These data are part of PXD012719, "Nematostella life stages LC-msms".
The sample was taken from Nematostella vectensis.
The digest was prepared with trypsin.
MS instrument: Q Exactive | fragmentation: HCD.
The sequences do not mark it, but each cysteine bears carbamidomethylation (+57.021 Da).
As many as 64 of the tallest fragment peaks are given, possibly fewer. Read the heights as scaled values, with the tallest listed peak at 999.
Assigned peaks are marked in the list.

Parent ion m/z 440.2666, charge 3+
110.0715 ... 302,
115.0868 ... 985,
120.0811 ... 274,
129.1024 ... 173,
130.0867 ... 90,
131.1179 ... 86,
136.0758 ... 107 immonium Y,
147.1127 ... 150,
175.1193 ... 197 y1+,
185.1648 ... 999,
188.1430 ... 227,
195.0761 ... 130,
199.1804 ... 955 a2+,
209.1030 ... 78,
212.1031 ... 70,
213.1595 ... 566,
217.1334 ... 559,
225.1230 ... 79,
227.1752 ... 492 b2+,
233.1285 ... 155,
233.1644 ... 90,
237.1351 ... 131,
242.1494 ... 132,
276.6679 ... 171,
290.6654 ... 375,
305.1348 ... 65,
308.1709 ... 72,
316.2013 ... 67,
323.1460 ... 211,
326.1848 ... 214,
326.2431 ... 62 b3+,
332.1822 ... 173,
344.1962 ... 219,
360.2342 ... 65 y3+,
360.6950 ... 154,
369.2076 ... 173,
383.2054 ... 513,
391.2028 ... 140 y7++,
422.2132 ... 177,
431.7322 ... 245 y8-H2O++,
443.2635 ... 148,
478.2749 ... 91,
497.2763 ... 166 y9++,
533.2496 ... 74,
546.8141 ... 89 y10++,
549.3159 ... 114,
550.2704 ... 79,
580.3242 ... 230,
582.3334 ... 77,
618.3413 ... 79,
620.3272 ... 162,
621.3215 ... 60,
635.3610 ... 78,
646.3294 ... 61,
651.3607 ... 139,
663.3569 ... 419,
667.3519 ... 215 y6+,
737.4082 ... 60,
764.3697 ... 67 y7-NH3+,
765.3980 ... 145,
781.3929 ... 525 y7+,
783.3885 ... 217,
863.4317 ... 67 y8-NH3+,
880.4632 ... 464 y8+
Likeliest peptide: LLVIVNGSYGKR [very high]
Modified residues: none
Precursor error: +0.8 ppm
Matched intensity: 28%
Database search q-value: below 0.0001
Protein: Alanine--glyoxylate aminotransferase (NEMVEDRAFT_v1g170730, A7SHM7)
Measured neutral mass: 1317.778 Da